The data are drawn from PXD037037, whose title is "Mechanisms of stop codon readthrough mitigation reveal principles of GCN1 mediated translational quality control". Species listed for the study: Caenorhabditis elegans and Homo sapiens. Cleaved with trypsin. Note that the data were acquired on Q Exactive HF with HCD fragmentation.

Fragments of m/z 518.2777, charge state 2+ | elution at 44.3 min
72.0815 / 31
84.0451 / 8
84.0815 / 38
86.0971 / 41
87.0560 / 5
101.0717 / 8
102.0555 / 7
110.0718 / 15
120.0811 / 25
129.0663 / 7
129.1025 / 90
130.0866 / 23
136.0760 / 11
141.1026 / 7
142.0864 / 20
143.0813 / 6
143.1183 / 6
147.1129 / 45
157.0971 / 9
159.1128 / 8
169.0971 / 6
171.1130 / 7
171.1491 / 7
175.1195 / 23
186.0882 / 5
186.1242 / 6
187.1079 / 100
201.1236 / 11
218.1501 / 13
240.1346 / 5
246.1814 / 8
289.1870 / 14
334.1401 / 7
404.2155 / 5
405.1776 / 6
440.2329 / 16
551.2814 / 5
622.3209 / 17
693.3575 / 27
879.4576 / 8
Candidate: GVK[Carboxymethyl]AAFDAAK
Reliability: fair
Labelled peaks:
72.0815 / 31 "Imm-V"
84.0451 / 8 "unassigned"
84.0815 / 38 "Imm-K-NH3"
86.0971 / 41 "unassigned"
87.0560 / 5 "unassigned"
101.0717 / 8 "unassigned"
102.0555 / 7 "unassigned"
110.0718 / 15 "unassigned"
120.0811 / 25 "Imm-F"
129.0663 / 7 "unassigned"
129.1025 / 90 "a2"
130.0866 / 23 "y1-NH3"
136.0760 / 11 "unassigned"
141.1026 / 7 "unassigned"
142.0864 / 20 "unassigned"
143.0813 / 6 "int. AA"
143.1183 / 6 "unassigned"
147.1129 / 45 "y1"
157.0971 / 9 "b2"
159.1128 / 8 "unassigned"
169.0971 / 6 "unassigned"
171.1130 / 7 "unassigned"
171.1491 / 7 "unassigned"
175.1195 / 23 "unassigned"
186.0882 / 5 "unassigned"
186.1242 / 6 "unassigned"
187.1079 / 100 "unassigned"
201.1236 / 11 "y2-NH3"
218.1501 / 13 "y2"
240.1346 / 5 "unassigned"
246.1814 / 8 "unassigned"
289.1870 / 14 "y3"
334.1401 / 7 "int. AFD"
404.2155 / 5 "y4"
405.1776 / 6 "int. AAFD"
440.2329 / 16 "y8++"
551.2814 / 5 "y5"
622.3209 / 17 "y6"
693.3575 / 27 "y7"
879.4576 / 8 "y8"